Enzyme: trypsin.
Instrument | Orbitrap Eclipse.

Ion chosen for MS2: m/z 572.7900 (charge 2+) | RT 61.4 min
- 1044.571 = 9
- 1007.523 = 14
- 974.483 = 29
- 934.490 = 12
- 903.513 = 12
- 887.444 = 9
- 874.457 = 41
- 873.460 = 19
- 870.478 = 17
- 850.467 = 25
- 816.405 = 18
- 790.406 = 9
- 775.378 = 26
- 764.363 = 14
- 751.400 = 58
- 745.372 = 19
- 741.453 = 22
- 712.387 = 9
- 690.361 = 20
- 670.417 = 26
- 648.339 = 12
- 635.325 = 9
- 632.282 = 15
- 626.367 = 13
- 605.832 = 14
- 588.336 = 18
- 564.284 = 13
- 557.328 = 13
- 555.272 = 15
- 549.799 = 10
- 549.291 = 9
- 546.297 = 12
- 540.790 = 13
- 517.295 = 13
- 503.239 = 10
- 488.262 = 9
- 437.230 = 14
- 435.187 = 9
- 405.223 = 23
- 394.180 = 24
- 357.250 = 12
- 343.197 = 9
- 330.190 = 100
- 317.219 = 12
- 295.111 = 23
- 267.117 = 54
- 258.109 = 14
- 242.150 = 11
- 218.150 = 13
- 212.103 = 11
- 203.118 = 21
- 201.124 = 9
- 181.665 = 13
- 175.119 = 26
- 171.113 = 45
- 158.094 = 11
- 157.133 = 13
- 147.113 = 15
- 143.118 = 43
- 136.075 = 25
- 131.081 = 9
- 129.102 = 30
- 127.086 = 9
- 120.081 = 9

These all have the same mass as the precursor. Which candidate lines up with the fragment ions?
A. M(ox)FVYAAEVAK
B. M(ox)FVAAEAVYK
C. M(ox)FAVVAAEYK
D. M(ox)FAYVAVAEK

(A)

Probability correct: 0.99
Annotated peaks: 147.113 (y1) | 218.150 (y2) | 317.219 (y3) | 517.295 (y5) | 588.336 (y6) | 751.400 (y7) | 850.467 (y8) | 295.111 (b2) | 394.180 (b3) | 129.102 (y1-18) | 201.124 (y2-17) | 564.284 (b5-64) | 764.363 (b7-64) | 267.117 (a2) | 540.790 (precursor-64(2+)) | 435.187 (internal YAAE) | 120.081 (imm(F)) | 136.075 (imm(Y))